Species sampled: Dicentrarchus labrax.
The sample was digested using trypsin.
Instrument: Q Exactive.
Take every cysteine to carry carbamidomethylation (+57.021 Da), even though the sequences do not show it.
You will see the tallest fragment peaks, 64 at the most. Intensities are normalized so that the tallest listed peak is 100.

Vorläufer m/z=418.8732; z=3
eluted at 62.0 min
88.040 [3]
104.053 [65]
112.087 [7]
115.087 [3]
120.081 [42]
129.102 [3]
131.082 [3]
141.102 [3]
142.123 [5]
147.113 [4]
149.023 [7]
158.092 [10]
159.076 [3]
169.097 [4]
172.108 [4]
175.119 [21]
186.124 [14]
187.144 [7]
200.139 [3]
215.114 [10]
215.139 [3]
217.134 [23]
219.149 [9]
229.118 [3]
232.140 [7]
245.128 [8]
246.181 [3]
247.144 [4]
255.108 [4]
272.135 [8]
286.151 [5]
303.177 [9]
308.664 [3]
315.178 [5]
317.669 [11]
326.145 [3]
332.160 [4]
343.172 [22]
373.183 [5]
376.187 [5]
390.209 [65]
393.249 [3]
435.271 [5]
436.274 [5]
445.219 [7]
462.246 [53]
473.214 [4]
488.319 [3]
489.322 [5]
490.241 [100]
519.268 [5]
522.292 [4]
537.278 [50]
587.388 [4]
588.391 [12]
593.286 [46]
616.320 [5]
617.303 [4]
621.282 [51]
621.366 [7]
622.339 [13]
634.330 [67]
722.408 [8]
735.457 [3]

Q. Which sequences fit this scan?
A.
1) RDAFMPFSAGR [0.99]

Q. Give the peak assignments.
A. 88.04 imm(D); 104.05 imm(M); 112.09 imm(R-NH3); 120.08 imm(F); 131.08 internal SA-CO; 158.09 y1-NH3; 159.08 internal SA; 175.12 y1; 215.11 y2-NH3; 217.13 internal PF-CO; 232.14 y2; 245.13 internal PF; 255.11 b2-NH3; 272.14 b2; 286.15 y3-NH3; 303.18 y3; 308.66 y6-H2O^2; 315.18 a3; 317.67 y6^2; 326.15 b3-NH3; 332.16 internal PFS; 343.17 b3; 373.18 y4-NH3; 390.21 y4; 462.25 a4; 473.21 b4-NH3; 490.24 b4; 519.27 y5-H2O; 537.28 y5; 593.29 a5; 616.32 y6-H2O; 617.30 y6-NH3; 621.28 b5; 634.33 y6

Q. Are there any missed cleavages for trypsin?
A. 1 left uncut: after R1.